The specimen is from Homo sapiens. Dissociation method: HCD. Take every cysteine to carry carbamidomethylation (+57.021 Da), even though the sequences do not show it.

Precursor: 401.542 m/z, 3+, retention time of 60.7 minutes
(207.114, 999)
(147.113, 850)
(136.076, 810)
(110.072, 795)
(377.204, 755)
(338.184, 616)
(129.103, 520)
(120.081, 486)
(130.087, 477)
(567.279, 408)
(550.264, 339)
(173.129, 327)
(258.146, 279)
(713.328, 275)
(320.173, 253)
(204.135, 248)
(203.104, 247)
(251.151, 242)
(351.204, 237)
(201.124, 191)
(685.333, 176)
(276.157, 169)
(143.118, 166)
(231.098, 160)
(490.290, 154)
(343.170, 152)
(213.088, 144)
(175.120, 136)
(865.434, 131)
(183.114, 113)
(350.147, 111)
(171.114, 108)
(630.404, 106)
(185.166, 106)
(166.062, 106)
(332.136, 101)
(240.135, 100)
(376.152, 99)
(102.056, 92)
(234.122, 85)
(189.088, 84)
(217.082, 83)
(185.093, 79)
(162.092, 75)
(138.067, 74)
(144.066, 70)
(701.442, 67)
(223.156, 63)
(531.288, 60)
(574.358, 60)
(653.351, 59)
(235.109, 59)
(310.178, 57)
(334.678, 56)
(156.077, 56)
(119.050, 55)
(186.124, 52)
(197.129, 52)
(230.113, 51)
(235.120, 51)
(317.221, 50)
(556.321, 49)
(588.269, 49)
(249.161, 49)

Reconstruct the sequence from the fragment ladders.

Precursor record: m/z 401.542 | charge 3+ | neutral mass 1201.604 Da.

y series (read from the C-terminus; start 19.018, water plus a proton):
y1 147.113: +128.095 = K
y2 276.157: +129.044 = E
y3 377.204: +101.047 = T
y4 490.290: +113.086 = L/I
y5 653.351: +163.061 = Y
y7 865.434: +212.083 = a gap that could be D + P
Remaining mass between the last y ion and MH+: 337.18 = an unread stretch

b ladder (N-terminus first), start = proton (1.007):
b2 201.124: +200.117 = a gap that could be L/I + S, or T + V
b3 338.184: +137.060 = H
b5 550.264: +212.080 = a gap that could be D + P
b6 713.328: +163.064 = Y

From these steps alone: <200.117>H<212.080>YLTEK. L = Leu or Ile.

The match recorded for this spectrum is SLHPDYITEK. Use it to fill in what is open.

SL accounts for the 200.117 gap (calc. 200.116).
PD accounts for the 212.080 gap (calc. 212.080).
Its calculated mass is 1201.598 Da, and the precursor gives 1201.604.

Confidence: 99%
Peaks accounted for:
147.113	y1
276.157	y2
377.204	y3
490.290	y4
653.351	y5
865.434	y7
201.124	b2
338.184	b3
550.264	b5
713.328	b6
129.103	y1-H2O
130.087	y1-NH3
258.146	y2-H2O
183.114	b2-H2O
320.173	b3-H2O
173.129	a2
685.333	a6
185.093	int. PD-CO
203.104	int. TE-CO
213.088	int. PD
223.156	int. LH-CO
231.098	int. TE
235.120	int. HP
251.151	int. LH
350.147	int. HPD
376.152	int. PDY
102.056	E immonium
110.072	H immonium
136.076	Y immonium